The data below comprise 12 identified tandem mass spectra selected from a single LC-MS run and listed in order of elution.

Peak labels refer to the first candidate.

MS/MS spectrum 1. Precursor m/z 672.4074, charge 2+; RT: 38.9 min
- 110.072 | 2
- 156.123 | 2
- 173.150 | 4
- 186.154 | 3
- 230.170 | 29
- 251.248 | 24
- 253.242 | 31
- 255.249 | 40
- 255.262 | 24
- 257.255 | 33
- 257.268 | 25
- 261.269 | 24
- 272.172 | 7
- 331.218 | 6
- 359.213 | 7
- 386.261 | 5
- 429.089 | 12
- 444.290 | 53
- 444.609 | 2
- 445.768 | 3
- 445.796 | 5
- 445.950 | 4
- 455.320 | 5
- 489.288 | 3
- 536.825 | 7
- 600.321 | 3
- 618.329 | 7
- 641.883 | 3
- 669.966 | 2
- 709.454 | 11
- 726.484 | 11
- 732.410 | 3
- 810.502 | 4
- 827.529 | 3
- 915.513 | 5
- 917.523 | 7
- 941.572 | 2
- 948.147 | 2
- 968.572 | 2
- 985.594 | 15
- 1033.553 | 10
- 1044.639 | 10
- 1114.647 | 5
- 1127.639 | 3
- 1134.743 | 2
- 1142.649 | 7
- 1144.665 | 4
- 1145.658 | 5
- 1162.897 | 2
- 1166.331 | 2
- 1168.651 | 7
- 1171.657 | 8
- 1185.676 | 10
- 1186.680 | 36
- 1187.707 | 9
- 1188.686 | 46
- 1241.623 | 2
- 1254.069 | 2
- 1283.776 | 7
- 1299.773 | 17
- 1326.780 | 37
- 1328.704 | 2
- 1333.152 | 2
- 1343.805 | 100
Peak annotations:
| m/z | ion |
|---|---|
| 272.172 | y2 |
| 726.484 | y4 |
| 827.529 | y5 |
| 985.594 | y7 |
| 359.213 | b1 |
| 618.329 | b4 |
| 536.825 | b6++ |
| 709.454 | y4-NH3 |
| 810.502 | y5-NH3 |
| 968.572 | y7-NH3 |
| 600.321 | b4-H2O |
| 331.218 | a1 |
| 489.288 | a3 |
| 1343.805 | parent |
| 230.170 | cleaved tag |
Candidate sequences:
1) [TMT6plex]-EGTTPK[TMT6plex]PR (probable, 90%)
Modifications: a TMT 6/10/11-plex tag on the N-terminus and a TMT 6/10/11-plex tag on K6

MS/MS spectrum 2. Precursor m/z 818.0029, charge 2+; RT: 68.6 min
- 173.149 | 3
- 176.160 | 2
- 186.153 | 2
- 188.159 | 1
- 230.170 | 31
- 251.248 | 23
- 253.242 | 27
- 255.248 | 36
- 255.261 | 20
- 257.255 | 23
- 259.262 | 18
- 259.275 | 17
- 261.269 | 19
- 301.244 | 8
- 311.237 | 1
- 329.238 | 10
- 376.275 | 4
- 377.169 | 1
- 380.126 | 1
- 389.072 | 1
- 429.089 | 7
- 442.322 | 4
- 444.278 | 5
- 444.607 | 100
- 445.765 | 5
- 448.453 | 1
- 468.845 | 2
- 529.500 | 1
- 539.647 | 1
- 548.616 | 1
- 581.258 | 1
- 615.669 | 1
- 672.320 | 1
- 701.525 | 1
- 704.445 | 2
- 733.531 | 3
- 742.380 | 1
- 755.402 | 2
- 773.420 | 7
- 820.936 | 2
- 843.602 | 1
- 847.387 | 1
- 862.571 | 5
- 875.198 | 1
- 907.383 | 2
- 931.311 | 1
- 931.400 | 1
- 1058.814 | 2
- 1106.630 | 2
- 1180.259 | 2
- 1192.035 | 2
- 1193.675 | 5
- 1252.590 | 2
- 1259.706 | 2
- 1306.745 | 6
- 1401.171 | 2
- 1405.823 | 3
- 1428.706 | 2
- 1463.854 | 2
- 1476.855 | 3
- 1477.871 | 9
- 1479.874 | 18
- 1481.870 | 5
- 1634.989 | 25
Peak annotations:
| m/z | ion |
|---|---|
| 376.275 | y1 |
| 733.531 | y2 |
| 862.571 | y3 |
| 1106.630 | y5 |
| 1193.675 | y6 |
| 1306.745 | y7 |
| 329.238 | b1 |
| 442.322 | b2 |
| 773.420 | b5 |
| 1259.706 | b7 |
| 755.402 | b5-H2O |
| 301.244 | a1 |
| 1634.989 | parent |
| 230.170 | cleaved tag |
Candidate sequences:
1) [TMT6plex]-VISEDEK[TMT6plex]K[TMT6plex] (probable, 90%)
Modifications: a TMT 6/10/11-plex tag on the N-terminus, a TMT 6/10/11-plex tag on K7 and a TMT 6/10/11-plex tag on K8

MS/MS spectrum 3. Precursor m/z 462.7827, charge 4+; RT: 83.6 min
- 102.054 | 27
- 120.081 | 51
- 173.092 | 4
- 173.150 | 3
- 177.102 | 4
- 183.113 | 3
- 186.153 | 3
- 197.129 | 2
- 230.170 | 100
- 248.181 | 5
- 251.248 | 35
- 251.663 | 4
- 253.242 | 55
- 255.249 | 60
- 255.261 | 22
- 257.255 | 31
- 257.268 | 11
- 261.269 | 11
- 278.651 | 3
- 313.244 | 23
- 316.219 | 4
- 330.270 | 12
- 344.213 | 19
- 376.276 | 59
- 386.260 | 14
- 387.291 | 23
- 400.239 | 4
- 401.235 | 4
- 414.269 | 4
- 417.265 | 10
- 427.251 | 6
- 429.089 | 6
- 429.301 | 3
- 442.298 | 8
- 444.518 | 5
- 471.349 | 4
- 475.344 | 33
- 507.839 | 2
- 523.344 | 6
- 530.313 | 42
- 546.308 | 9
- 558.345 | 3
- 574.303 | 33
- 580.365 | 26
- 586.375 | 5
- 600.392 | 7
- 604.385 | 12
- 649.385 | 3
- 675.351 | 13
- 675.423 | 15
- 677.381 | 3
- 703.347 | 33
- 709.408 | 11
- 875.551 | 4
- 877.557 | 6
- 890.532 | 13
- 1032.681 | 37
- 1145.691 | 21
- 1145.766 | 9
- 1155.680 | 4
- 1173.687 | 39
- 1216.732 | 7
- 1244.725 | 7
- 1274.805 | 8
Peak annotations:
| m/z | ion |
|---|---|
| 376.276 | y1 |
| 475.344 | y2 |
| 604.385 | y3 |
| 675.423 | y4 |
| 1032.681 | y5 |
| 1145.766 | y6 |
| 1274.805 | y7 |
| 344.213 | b1 |
| 574.303 | b3 |
| 703.347 | b4 |
| 1173.687 | b6 |
| 1244.725 | b7 |
| 586.375 | y3-H2O |
| 507.839 | y5-H2O++ |
| 427.251 | b2-H2O |
| 1155.680 | b6-H2O |
| 316.219 | a1 |
| 417.265 | a2 |
| 546.308 | a3 |
| 675.351 | a4 |
| 1145.691 | a6 |
| 1216.732 | a7 |
| 558.345 | int K[TMT6plex]AE |
| 600.392 | int ELK[TMT6plex] |
| 102.054 | imm E |
| 230.170 | cleaved tag |
Candidate sequences:
1) [TMT6plex]-NTEELK[TMT6plex]AEVK[TMT6plex] (secure, 99%)
Modifications: a TMT 6/10/11-plex tag on the N-terminus, a TMT 6/10/11-plex tag on K6 and a TMT 6/10/11-plex tag on K10

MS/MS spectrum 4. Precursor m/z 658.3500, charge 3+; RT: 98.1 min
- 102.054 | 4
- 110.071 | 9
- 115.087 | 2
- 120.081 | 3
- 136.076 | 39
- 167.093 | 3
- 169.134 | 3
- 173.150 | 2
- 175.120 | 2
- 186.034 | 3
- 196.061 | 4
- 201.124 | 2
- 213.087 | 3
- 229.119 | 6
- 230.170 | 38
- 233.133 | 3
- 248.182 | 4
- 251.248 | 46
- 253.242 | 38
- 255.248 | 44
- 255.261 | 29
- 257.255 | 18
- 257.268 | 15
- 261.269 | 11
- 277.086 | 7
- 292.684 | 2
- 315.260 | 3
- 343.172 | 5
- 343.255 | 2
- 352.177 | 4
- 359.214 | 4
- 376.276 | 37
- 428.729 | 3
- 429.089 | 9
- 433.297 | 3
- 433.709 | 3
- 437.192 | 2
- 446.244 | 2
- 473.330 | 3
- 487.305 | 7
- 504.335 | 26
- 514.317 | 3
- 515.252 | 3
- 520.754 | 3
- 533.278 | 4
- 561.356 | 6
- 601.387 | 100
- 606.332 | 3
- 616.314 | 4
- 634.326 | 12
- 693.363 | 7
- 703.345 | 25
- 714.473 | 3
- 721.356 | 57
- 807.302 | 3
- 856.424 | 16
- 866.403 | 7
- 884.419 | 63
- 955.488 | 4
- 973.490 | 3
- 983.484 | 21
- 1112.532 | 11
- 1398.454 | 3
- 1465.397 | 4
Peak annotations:
| m/z | ion |
|---|---|
| 376.276 | y1 |
| 504.335 | y2 |
| 601.387 | y3 |
| 714.473 | y4 |
| 359.214 | b1 |
| 446.244 | b2 |
| 533.278 | b3 |
| 634.326 | b4 |
| 721.356 | b5 |
| 884.419 | b6 |
| 983.484 | b7 |
| 1112.532 | b8 |
| 487.305 | y2-NH3 |
| 292.684 | y3-NH3++ |
| 616.314 | b4-H2O |
| 703.345 | b5-H2O |
| 866.403 | b6-H2O |
| 606.332 | a4 |
| 693.363 | a5 |
| 856.424 | a6 |
| 955.488 | a7 |
| 201.124 | int VE-CO |
| 229.119 | int VE |
| 277.086 | int EM[Oxidation] |
| 102.054 | imm E |
| 136.076 | imm Y |
| 230.170 | cleaved tag |
Candidate sequences:
1) [TMT6plex]-ESSTSYVEM[Oxidation]IPQK[TMT6plex] (secure, 99%)
Modifications: a TMT 6/10/11-plex tag on the N-terminus, oxidation on M9 and a TMT 6/10/11-plex tag on K13

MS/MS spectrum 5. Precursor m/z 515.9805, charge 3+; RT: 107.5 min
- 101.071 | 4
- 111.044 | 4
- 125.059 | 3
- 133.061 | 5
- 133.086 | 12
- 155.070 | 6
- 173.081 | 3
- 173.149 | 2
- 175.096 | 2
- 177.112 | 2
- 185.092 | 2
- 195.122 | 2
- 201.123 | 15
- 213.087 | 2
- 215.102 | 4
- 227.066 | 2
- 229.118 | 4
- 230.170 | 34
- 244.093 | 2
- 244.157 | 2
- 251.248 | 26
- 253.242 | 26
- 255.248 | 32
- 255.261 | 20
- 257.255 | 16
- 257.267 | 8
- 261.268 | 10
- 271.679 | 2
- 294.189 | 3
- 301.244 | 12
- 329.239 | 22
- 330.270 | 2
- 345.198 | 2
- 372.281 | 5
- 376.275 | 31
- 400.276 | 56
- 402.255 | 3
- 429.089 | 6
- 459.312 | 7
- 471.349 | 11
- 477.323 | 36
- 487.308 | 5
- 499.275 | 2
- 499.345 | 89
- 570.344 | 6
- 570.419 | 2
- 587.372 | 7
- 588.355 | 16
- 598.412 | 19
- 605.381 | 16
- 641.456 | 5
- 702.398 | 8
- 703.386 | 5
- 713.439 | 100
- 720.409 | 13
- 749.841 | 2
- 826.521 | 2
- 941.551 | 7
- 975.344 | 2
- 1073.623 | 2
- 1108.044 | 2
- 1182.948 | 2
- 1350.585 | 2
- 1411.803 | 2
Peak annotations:
| m/z | ion |
|---|---|
| 376.275 | y1 |
| 477.323 | y2 |
| 605.381 | y3 |
| 720.409 | y4 |
| 329.239 | b1 |
| 400.276 | b2 |
| 499.345 | b3 |
| 598.412 | b4 |
| 713.439 | b5 |
| 826.521 | b6 |
| 941.551 | b7 |
| 459.312 | y2-H2O |
| 587.372 | y3-H2O |
| 588.355 | y3-NH3 |
| 294.189 | y3-H2O++ |
| 702.398 | y4-H2O |
| 703.386 | y4-NH3 |
| 301.244 | a1 |
| 372.281 | a2 |
| 471.349 | a3 |
| 570.419 | a4 |
| 201.123 | int DI-CO |
| 215.102 | int VD |
| 229.118 | int DI |
| 244.093 | int DQ |
| 101.071 | imm Q |
| 230.170 | cleaved tag |
Candidate sequences:
1) [TMT6plex]-VAVVDIDQTK[TMT6plex] (secure, 99%)
Modifications: a TMT 6/10/11-plex tag on the N-terminus and a TMT 6/10/11-plex tag on K10

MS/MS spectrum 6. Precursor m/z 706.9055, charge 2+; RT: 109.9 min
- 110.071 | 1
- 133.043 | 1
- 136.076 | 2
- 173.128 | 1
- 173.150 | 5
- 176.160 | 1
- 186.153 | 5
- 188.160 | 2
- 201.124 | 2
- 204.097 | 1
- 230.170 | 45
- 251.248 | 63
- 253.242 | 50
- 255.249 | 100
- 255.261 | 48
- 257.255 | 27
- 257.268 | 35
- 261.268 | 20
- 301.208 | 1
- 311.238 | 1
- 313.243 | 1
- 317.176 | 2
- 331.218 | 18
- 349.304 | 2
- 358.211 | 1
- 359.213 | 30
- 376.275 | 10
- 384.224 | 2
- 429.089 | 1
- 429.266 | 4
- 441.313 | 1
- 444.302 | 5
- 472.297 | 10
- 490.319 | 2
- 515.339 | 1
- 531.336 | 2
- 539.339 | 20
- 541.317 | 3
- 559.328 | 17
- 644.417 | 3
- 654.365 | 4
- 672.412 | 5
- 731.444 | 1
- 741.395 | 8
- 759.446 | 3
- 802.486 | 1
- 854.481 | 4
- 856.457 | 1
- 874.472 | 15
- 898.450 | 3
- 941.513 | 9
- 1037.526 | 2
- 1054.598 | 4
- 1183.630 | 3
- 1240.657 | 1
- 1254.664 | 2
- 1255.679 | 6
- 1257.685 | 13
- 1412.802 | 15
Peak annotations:
| m/z | ion |
|---|---|
| 376.275 | y1 |
| 539.339 | y2 |
| 654.365 | y3 |
| 741.395 | y4 |
| 854.481 | y5 |
| 941.513 | y6 |
| 1054.598 | y7 |
| 359.213 | b1 |
| 472.297 | b2 |
| 559.328 | b3 |
| 672.412 | b4 |
| 759.446 | b5 |
| 874.472 | b6 |
| 1037.526 | b7 |
| 541.317 | b3-H2O |
| 856.457 | b6-H2O |
| 331.218 | a1 |
| 444.302 | a2 |
| 531.336 | a3 |
| 644.417 | a4 |
| 731.444 | a5 |
| 1412.802 | parent |
| 136.076 | imm Y |
| 230.170 | cleaved tag |
Candidate sequences:
1) [TMT6plex]-EISLSDYK[TMT6plex] (secure, 99%)
Modifications: a TMT 6/10/11-plex tag on the N-terminus and a TMT 6/10/11-plex tag on K8

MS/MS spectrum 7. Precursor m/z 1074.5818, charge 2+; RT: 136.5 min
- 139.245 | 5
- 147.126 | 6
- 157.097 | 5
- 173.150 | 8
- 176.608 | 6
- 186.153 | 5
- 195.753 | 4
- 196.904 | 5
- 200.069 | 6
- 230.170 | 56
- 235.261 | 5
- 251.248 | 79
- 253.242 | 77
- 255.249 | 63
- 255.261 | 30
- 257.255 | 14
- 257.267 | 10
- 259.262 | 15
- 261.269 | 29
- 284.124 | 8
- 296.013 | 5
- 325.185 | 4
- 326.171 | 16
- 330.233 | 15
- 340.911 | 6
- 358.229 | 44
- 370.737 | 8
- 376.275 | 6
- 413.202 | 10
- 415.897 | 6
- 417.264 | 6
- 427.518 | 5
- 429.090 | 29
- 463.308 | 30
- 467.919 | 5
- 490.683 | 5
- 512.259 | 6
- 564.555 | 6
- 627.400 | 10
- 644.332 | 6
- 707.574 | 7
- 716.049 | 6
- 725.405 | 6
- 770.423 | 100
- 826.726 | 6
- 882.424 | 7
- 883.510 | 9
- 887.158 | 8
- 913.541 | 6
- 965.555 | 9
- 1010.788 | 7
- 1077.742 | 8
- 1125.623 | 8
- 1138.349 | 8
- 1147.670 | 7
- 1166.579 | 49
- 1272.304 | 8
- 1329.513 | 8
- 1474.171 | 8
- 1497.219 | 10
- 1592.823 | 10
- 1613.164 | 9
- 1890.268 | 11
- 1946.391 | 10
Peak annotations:
| m/z | ion |
|---|---|
| 376.275 | y1 |
| 463.308 | y2 |
| 725.405 | y4 |
| 1166.579 | y9 |
| 358.229 | b1 |
| 770.423 | b5 |
| 883.510 | b6 |
| 965.555 | b7-NH3 |
| 330.233 | a1 |
| 417.264 | a2 |
| 284.124 | int PGE |
| 326.171 | int PID |
| 413.202 | int SPID |
| 230.170 | cleaved tag |
Candidate sequences:
1) [TMT6plex]-QSPIDIVPGEASFDSK[TMT6plex] (probable, 90%)
Modifications: a TMT 6/10/11-plex tag on the N-terminus and a TMT 6/10/11-plex tag on K16

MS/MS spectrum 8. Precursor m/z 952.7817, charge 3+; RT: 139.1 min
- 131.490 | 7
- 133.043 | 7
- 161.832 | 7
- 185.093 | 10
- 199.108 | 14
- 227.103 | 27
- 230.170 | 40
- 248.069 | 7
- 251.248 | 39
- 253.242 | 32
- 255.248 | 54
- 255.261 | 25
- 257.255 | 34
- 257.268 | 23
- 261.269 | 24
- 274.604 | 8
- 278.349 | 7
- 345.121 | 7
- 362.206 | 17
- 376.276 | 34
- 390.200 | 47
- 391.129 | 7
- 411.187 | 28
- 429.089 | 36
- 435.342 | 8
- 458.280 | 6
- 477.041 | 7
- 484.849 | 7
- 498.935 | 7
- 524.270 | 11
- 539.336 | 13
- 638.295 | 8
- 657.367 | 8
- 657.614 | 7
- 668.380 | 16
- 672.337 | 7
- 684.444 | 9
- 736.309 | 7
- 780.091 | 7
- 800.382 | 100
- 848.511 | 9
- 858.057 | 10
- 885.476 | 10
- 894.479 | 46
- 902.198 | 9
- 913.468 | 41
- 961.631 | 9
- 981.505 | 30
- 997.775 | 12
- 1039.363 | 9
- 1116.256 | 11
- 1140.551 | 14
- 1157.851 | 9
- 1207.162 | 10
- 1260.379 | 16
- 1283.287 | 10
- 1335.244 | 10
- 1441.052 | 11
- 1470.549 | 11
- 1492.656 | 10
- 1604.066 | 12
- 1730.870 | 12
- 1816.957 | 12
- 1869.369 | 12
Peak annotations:
| m/z | ion |
|---|---|
| 376.276 | y1 |
| 539.336 | y2 |
| 668.380 | y3 |
| 894.479 | y5 |
| 981.505 | y6 |
| 390.200 | b1 |
| 800.382 | b5 |
| 913.468 | b6 |
| 362.206 | a1 |
| 345.121 | int PSC[Carbamidomethyl] |
| 411.187 | int PPTD |
| 524.270 | int PPTDI |
| 133.043 | imm C(cam) |
| 230.170 | cleaved tag |
Candidate sequences:
1) [TMT6plex]-C[Carbamidomethyl]PPTDIPEMPSC[Carbamidomethyl]NFSPEEYK[TMT6plex] (probable, 90%)
Modifications: a TMT 6/10/11-plex tag on the N-terminus, carbamidomethylation on C1, carbamidomethylation on C12 and a TMT 6/10/11-plex tag on K20

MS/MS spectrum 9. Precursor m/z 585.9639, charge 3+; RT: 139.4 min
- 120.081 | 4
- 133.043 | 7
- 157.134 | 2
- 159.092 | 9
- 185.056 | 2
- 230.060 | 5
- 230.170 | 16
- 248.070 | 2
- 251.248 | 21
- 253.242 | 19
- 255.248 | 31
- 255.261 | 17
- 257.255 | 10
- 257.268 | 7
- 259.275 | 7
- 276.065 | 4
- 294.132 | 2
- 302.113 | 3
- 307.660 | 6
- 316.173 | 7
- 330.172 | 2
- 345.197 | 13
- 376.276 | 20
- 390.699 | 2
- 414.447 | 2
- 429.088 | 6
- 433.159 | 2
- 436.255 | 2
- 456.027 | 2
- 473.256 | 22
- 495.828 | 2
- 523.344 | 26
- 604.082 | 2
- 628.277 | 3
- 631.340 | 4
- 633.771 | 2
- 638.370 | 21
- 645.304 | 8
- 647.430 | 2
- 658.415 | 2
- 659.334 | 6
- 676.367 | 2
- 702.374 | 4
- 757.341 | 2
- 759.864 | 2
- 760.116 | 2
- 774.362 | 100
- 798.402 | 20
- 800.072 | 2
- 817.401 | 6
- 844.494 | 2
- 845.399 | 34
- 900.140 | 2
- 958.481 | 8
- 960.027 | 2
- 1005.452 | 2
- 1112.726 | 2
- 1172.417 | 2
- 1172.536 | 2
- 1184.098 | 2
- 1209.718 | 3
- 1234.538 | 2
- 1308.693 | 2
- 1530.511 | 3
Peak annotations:
| m/z | ion |
|---|---|
| 376.276 | y1 |
| 523.344 | y2 |
| 638.370 | y3 |
| 798.402 | y4 |
| 345.197 | b1 |
| 473.256 | b2 |
| 659.334 | b3 |
| 774.362 | b4 |
| 845.399 | b5 |
| 958.481 | b6 |
| 390.699 | y4-H2O++ |
| 757.341 | b4-NH3 |
| 631.340 | a3 |
| 817.401 | a5 |
| 248.070 | int C[Carbamidomethyl]D-CO |
| 276.065 | int C[Carbamidomethyl]D |
| 302.113 | int WD |
| 120.081 | imm F |
| 133.043 | imm C(cam) |
| 159.092 | imm W |
| 230.170 | cleaved tag |
Candidate sequences:
1) [TMT6plex]-DQWDAIC[Carbamidomethyl]DFK[TMT6plex] (secure, 99%)
Modifications: a TMT 6/10/11-plex tag on the N-terminus, carbamidomethylation on C7 and a TMT 6/10/11-plex tag on K10

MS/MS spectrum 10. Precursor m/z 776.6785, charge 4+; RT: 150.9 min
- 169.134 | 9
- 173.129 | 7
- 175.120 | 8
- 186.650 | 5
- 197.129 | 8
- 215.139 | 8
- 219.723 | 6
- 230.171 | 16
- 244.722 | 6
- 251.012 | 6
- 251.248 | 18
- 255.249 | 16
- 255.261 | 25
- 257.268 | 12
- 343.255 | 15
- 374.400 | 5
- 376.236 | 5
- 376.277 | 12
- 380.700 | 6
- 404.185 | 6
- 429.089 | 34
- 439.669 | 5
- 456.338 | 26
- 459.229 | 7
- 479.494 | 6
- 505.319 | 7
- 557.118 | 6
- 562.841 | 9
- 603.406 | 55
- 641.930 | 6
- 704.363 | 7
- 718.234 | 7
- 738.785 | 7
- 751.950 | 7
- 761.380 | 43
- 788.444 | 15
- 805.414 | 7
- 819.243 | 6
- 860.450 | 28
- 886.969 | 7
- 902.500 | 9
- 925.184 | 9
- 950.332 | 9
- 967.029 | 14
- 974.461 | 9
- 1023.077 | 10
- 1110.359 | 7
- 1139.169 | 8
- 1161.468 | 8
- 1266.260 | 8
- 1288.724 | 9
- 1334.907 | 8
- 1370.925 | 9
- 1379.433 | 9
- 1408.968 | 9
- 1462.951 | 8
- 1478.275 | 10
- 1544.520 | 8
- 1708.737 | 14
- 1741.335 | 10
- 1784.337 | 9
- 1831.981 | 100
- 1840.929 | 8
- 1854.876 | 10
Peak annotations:
| m/z | ion |
|---|---|
| 175.120 | y1 |
| 704.363 | y6 |
| 761.380 | y7 |
| 860.450 | y8 |
| 343.255 | b1 |
| 456.338 | b2 |
| 603.406 | b3 |
| 1831.981 | b12 |
| 230.171 | cleaved tag |
Candidate sequences:
1) [TMT6plex]-IIFPASEDK[TMT6plex]DQEVITVVGTEEAVR (probable, 90%)
Modifications: a TMT 6/10/11-plex tag on the N-terminus and a TMT 6/10/11-plex tag on K9

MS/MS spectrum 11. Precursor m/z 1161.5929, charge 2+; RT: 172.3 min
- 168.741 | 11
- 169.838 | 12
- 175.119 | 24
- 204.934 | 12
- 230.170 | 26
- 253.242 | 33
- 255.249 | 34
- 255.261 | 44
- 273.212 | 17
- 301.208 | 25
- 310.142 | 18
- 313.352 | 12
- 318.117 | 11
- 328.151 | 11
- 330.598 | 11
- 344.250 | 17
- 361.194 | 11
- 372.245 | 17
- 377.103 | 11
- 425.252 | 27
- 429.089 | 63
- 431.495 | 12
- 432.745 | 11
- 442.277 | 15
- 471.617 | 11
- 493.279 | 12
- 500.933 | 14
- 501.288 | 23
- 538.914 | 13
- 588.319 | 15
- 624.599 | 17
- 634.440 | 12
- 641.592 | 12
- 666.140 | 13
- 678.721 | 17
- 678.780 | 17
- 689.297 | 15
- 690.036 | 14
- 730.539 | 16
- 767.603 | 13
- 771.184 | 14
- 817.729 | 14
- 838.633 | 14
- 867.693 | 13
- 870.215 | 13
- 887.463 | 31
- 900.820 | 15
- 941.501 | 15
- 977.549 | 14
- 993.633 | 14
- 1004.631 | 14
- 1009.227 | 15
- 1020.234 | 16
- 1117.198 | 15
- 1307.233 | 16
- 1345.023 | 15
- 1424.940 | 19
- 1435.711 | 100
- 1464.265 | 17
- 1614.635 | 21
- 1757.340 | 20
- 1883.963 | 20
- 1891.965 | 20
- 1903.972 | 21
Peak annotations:
| m/z | ion |
|---|---|
| 175.119 | y1 |
| 442.277 | y4 |
| 1435.711 | y12 |
| 301.208 | b1 |
| 372.245 | b2 |
| 501.288 | b3 |
| 588.319 | b4 |
| 887.463 | b7 |
| 425.252 | y4-NH3 |
| 273.212 | a1 |
| 344.250 | a2 |
| 310.142 | int PTE-H2O |
| 328.151 | int PTE |
| 230.170 | cleaved tag |
Candidate sequences:
1) [TMT6plex]-AAESLADPTEYENLFPGLR (probable, 90%)
Modifications: a TMT 6/10/11-plex tag on the N-terminus

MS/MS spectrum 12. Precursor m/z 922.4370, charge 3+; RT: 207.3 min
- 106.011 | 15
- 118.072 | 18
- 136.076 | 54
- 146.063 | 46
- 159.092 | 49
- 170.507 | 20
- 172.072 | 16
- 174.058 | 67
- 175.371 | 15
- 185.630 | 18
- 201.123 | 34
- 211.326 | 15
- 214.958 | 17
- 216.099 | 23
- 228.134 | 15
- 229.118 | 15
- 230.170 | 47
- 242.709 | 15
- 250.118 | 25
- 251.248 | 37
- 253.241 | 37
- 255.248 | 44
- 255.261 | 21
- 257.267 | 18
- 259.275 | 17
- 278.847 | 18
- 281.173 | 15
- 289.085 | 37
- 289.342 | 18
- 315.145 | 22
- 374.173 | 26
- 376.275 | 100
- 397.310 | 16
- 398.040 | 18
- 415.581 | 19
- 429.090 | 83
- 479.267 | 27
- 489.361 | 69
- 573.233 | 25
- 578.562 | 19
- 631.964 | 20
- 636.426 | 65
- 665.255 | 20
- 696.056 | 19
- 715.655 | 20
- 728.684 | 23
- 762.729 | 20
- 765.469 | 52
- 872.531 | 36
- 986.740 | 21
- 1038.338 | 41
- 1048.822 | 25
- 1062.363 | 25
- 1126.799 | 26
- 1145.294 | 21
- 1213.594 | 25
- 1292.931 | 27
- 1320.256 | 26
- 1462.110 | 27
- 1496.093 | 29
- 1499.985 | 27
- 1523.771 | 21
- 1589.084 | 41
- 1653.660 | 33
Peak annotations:
| m/z | ion |
|---|---|
| 376.275 | y1 |
| 489.361 | y2 |
| 636.426 | y3 |
| 765.469 | y4 |
| 174.058 | b1 |
| 289.085 | b2 |
| 573.233 | b5 |
| 146.063 | a1 |
| 374.173 | a3 |
| 136.076 | imm Y |
| 159.092 | imm W |
| 230.170 | cleaved tag |
Candidate sequences:
1) [Acetyl]-MDLNGTWQVYSQENYEEFLK[TMT6plex] (probable, 90%)
Modifications: acetylation on the N-terminus and a TMT 6/10/11-plex tag on K20

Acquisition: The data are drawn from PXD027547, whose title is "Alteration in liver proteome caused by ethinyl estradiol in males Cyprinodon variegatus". The sample comes from Cyprinodon variegatus. The sample: run type: fraction series; material: liver; sex: male; TMT mix: 5 ethinyl estradiol 100 ng/L pools and 5 solvent control (DMSO) pools; time: 7 days exposure. The sample was digested using trypsin. Source instrument: LTQ Orbitrap Elite.